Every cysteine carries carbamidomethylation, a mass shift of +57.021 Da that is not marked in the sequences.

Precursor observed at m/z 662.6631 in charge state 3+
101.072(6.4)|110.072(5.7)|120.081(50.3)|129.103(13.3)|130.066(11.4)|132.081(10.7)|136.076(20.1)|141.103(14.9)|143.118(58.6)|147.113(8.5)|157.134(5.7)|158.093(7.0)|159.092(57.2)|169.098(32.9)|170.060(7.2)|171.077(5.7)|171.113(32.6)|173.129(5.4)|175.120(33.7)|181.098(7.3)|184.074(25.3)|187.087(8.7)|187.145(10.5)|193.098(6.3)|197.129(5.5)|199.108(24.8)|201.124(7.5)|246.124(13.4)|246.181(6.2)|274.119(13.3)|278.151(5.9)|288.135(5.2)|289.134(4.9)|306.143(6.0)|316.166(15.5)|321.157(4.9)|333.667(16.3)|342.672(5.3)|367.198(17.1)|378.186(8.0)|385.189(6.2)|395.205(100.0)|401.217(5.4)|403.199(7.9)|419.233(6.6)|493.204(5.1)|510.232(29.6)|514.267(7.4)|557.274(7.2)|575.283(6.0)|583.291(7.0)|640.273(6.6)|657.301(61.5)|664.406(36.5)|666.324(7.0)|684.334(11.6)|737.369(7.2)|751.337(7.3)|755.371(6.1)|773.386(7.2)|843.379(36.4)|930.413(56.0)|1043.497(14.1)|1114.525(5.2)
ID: GLPTPAFSTALSWFDGYR
Assignment confidence: 99%
Next best: none
Formula: C94H132N22O26
Share of listed intensity explained: 72%
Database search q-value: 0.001
Species: Neurospora crassa
Residues the ladder does not order: G1-L2, P3-T9, G16-Y17
Fragment annotation: 175.120 -> y1, 395.205 -> y3, 510.232 -> y4, 657.301 -> y5, 843.379 -> y6, 930.413 -> y7, 1043.497 -> y8, 1114.525 -> y9, 171.113 -> b2, 158.093 -> y1-17, 321.157 -> y2-17, 493.204 -> y4-17, 640.273 -> y5-17, 143.118 -> a2, 141.103 -> int. PA-28, 169.098 -> int. PA, 173.129 -> int. LS-28, 181.098 -> int. PT-18, 199.108 -> int. PT, 201.124 -> int. LS, 246.124 -> int. SW-28, 274.119 -> int. SW, 288.135 -> int. AFS-18, 306.143 -> int. AFS, 316.166 -> int. PAF, 367.198 -> int. PTPA, 403.199 -> int. PAFS, 514.267 -> int. PTPAF, 575.283 -> int. PAFSTA, 120.081 -> imm. F, 136.076 -> imm. Y, 159.092 -> imm. W

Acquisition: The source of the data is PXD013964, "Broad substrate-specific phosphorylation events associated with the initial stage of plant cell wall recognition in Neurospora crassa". The sample was obtained from Neurospora crassa. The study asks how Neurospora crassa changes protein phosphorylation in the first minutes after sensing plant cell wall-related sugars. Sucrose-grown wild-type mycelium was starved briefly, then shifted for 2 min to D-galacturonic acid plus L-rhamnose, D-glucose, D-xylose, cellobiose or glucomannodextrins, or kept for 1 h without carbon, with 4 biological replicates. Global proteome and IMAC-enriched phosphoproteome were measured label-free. Sample details: strain: FGSC 2489; genotype: wild type; medium: Vogel's salts, pre-grown on 2% sucrose; treatment: cellobiose; dose: 0.5%; time: 2 minute. The protease here was trypsin. Source instrument: Q Exactive.